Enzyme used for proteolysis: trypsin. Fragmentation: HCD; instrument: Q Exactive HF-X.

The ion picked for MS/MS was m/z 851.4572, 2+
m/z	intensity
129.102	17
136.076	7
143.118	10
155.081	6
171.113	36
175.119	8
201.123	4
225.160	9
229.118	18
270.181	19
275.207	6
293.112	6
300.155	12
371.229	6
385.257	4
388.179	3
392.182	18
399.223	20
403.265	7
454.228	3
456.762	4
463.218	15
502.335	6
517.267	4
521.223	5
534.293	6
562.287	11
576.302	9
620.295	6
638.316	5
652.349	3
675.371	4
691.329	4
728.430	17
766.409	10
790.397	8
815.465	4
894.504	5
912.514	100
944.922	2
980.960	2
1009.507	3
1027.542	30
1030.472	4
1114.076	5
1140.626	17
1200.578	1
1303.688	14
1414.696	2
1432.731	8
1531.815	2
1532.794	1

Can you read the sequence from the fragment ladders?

The precursor, m/z 851.4572 with charge state 2+, has neutral mass 1700.900 Da.

y-ion series, C-terminus onward, starting at 19.018 (water plus a proton):
y2 275.207: +256.189 = tentatively K + K
y3 403.265: +128.058 = Q
y4 502.335: +99.070 = V
y6 728.430: +226.095 = perhaps E + P (order unknown)
y7 815.465: +87.035 = S
y8 912.514: +97.049 = P
y9 1027.542: +115.028 = D
y10 1140.626: +113.084 = L/I
y11 1303.688: +163.062 = Y
y12 1432.731: +129.043 = E
From the final y ion to the whole peptide (MH+): 269.18 = perhaps L/I + R (order unknown)

Start at 1.007 (a proton) and follow the b series from the N-terminus:
b2 171.113: +170.106 = perhaps A + V, or G + L/I (order unknown)
b3 270.181: +99.068 = V
b4 399.223: +129.042 = E
b5 562.287: +163.064 = Y
b6 675.371: +113.084 = L/I
b7 790.397: +115.026 = D
b? 1200.578: +410.181 = an unresolved gap

Sequence with mass gaps: <170.106>VEYLDPS<226.095>VQ<256.189>. L = Leu or Ile.

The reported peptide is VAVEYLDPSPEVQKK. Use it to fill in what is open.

- VA: calculated 170.106, observed 170.106
- PE: calculated 226.095, observed 226.095
- KK: calculated 256.190, observed 256.189
The peptide's calculated mass is 1700.899 Da.

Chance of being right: 99%
Ion assignments: {"y1-H2O": 129.102, "imm Y": 136.076, "a2": 143.118, "b2": 171.113, "internal-VE-CO": 201.123, "internal-VE": 229.118, "b3": 270.181, "y2": 275.207, "internal-EY": 293.112, "internal-AVE": 300.155, "a4": 371.229, "y3-H2O": 385.257, "internal-VEY": 392.182, "b4": 399.223, "y3": 403.265, "internal-PEVQ": 454.228, "y8^2+": 456.762, "internal-AVEY": 463.218, "y4": 502.335, "internal-EYLD": 521.223, "a5": 534.293, "b5": 562.287, "internal-PSPEVQ": 638.316, "y11^2+": 652.349, "b6": 675.371, "y6": 728.430, "y13^2+": 766.409, "b7": 790.397, "y7": 815.465, "y8-H2O": 894.504, "y8": 912.514, "y9": 1027.542, "y10": 1140.626, "b11": 1200.578, "y11": 1303.688, "y12": 1432.731}